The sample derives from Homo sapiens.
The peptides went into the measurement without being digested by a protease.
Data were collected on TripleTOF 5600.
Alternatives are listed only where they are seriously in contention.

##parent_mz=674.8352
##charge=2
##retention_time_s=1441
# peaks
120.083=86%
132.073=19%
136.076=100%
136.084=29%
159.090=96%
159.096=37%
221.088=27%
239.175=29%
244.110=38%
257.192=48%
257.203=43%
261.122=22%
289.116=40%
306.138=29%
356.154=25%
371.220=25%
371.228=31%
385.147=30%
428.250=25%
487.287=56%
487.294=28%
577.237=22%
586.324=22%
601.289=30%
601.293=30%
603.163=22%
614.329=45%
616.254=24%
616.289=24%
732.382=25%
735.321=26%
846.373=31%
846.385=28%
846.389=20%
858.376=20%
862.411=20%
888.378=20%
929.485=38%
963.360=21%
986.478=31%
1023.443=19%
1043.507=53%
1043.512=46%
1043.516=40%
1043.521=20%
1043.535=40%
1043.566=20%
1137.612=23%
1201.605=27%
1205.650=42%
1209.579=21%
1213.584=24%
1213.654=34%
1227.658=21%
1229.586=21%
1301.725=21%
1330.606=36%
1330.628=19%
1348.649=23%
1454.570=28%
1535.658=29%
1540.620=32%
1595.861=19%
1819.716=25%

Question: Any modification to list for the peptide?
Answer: No, nothing to report.

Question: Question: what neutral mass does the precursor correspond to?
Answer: Neutral mass: 1347.656 Da; formula: (m/z − 1.00728) × 2.

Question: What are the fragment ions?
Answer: [(159.09, "imm(W)"), (371.23, "b3"), (428.25, "b4"), (614.33, "b5"), (735.32, "y7"), (929.49, "b8"), (986.48, "b9"), (1043.52, "b10"), (1201.61, "a11"), (1229.59, "b11"), (1348.65, "p")]

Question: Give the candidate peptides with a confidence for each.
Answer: KEIGWTDVGGWT
Match confidence: 0.99
Runners-up: none in contention

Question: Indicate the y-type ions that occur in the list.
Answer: y7.

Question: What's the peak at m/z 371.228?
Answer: That's b3 at m/z 371.228, in other words the first 3 residues (KEI), charge 1+.

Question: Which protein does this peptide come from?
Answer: ATP-dependent 6-phosphofructokinase, platelet type (PFKP, Q01813), residues 459 to 470.

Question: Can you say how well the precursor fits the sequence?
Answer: Using the theoretical m/z of 674.8302, one obtains an error of +7.4 ppm.